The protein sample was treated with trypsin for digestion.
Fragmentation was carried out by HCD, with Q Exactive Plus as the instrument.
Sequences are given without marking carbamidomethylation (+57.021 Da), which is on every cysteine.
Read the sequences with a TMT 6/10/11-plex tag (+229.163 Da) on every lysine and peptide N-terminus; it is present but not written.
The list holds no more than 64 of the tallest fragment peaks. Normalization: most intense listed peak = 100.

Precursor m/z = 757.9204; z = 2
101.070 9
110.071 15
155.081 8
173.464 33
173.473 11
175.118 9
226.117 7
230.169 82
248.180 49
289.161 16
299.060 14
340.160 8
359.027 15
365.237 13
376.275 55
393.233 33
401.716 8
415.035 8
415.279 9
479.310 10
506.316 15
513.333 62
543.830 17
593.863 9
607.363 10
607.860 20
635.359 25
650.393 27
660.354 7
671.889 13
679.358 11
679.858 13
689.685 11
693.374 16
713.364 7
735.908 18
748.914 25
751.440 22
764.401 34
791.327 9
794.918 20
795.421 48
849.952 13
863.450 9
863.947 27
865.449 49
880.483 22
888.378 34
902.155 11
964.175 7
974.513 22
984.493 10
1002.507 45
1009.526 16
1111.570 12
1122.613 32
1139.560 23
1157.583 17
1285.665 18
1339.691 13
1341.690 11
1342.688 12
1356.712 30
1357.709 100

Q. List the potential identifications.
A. YLEETHHK - 0.99

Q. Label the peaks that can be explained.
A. whole tag = 230.17, y2+ = 513.33, y1+ = 376.28, b5+ = 865.45, b6+ = 1002.51, b4+ = 764.40, b1+ = 393.23, y7+ = 1122.61, y3+ = 650.39, precursor-H2O++ = 748.91, b3+ = 635.36, b7+ = 1139.56, y5+ = 880.48, a6+ = 974.51, y4+ = 751.44, y6+ = 1009.53, b2+ = 506.32, immonium H = 110.07, a1+ = 365.24, a7+ = 1111.57, b6-H2O+ = 984.49, a3+ = 607.36, y5-NH3+ = 863.45

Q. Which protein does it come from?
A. Putative mitochondrion protein (CTHT_0058180, G0SCR7, Chaetomium thermophilum), residues 86 to 93.